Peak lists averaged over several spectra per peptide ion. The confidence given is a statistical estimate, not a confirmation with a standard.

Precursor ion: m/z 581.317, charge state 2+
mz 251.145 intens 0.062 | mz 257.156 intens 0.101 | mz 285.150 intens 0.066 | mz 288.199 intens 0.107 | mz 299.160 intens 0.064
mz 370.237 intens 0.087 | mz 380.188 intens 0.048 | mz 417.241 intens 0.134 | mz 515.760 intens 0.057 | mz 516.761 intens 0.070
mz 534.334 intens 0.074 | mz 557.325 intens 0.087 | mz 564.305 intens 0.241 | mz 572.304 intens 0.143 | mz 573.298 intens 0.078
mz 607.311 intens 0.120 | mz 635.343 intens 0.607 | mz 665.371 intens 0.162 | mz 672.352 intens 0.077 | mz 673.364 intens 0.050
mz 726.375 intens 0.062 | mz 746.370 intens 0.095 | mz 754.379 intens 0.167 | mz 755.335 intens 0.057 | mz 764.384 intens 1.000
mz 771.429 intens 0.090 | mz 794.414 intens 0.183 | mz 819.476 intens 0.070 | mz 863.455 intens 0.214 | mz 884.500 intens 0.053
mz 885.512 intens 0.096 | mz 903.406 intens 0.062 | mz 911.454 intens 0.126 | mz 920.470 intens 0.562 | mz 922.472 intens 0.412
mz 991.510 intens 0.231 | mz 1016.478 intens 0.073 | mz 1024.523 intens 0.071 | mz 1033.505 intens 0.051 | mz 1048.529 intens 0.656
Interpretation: IGAGVEAFEIR - near certain
Mods: none
Chemical formula: C52H84N14O16
Intensity explained: 61%
Stretches of unproven order: I10-R11
Fragment annotation:
mz,ion
285.150,internal GAGV
288.199,y2
417.241,y3
515.760,y10-H2O++
564.305,y4
572.304,precursor-H2O++
635.343,y5
746.370,y6-H2O
764.384,y6
863.455,y7
920.470,y8
991.510,y9
1048.529,y10

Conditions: The sample is from Zea mays. The peptide ions were fragmented by CID.